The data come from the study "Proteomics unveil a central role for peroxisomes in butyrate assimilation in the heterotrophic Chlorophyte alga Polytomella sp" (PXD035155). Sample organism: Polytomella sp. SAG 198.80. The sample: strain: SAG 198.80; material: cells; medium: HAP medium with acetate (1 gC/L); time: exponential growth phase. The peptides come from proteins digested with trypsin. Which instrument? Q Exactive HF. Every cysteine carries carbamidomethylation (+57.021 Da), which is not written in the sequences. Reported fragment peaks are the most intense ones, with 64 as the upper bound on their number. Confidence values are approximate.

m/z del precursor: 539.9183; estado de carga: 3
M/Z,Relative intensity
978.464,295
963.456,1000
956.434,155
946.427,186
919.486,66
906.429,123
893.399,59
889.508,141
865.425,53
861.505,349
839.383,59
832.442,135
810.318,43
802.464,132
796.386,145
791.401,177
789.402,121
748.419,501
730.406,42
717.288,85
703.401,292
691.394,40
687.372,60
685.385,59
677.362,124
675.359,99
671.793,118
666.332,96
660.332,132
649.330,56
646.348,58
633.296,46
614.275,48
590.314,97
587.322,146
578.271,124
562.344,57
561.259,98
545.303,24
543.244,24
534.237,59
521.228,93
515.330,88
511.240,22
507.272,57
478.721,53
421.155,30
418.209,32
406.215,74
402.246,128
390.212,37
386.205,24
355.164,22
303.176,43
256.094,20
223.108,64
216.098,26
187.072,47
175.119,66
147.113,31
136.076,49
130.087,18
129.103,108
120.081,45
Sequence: FKDAAECFKDCVK
Conf.: fairly confident, 90%
Other candidates: none found
Modified residues: only the fixed ones; Elemental formula: C70H108N18O22S2; Mass error: +0.2 ppm; Bonds covered: 7 of 12; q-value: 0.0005; Protein match: Mitochondrial import receptor subunit TOM20 (PPAR00522_LOCUS22464, A0A7S0VMK6)
Peak labels:
* 120.081 = immonium F
* 129.103 = y1-18
* 130.087 = y1-17
* 147.113 = y1
* 223.108 = b4-17(2+)
* 406.215 = y3
* 478.721 = y7(2+)
* 534.237 = precursor-17(3+)
* 543.244 = y8(2+)
* 614.275 = y10(2+)
* 649.330 = y5
* 671.793 = y11(2+)
* 956.434 = y7